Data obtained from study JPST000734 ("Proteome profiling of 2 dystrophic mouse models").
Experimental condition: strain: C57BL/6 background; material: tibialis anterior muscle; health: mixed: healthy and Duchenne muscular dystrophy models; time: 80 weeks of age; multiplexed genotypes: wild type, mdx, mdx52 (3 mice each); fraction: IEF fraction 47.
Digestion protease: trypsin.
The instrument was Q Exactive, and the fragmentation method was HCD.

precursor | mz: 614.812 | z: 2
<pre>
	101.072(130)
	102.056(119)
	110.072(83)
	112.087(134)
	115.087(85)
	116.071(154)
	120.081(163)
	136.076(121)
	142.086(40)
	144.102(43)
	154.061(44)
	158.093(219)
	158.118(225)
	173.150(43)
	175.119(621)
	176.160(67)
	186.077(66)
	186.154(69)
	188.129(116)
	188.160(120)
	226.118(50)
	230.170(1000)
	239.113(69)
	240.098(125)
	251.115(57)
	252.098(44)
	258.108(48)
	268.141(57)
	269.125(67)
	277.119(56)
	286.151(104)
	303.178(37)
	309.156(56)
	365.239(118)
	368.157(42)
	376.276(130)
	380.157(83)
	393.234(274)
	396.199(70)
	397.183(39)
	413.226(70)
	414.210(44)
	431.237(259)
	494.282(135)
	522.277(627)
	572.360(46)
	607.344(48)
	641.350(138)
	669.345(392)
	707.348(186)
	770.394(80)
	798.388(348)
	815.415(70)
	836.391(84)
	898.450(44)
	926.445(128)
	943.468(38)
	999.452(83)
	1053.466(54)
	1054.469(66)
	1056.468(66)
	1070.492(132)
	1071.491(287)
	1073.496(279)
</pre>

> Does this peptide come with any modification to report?
Yes. To be listed: a TMT 6/10/11-plex tag on the N-terminus.

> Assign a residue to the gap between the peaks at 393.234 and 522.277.
Here the gap is 129.043, a match for glutamate (E) with its residue mass of 129.043.

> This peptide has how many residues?
7 residues long.

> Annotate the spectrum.
y1 +R (175.119), y2 +Q (303.178), y3 +Q (431.237), y5 +FE (707.348), y6 +E (836.391), b1 +[TMT6plex]-Y (393.234), b2 +E (522.277), b3 +F (669.345), b4 +E (798.388), b5 +Q (926.445), y1-NH3 (158.093), y2-NH3 (286.151), y3-H2O (413.226), y3-NH3 (414.210), a1 (365.239), a2 (494.282), a3 (641.350), a4 (770.394), a5 (898.450), internal-EQ-H2O (240.098), internal-EQ (258.108), internal-EF (277.119), Q immonium (101.072), E immonium (102.056), R-NH3 immonium (112.087), F immonium (120.081), Y immonium (136.076), tag ion (230.170)

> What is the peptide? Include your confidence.
  [TMT6plex]-YEFEQQR, probability 0.99

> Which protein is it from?
NAD kinase 2, mitochondrial (Nadk2, Q8C5H8), residues 68 to 74.

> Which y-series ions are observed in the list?
y1, y2, y3, y5 and y6.

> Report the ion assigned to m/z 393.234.
The ion observed at m/z 393.234 is b1. It represents the first residue (Y), charge 1+.

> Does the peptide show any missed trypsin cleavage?
None.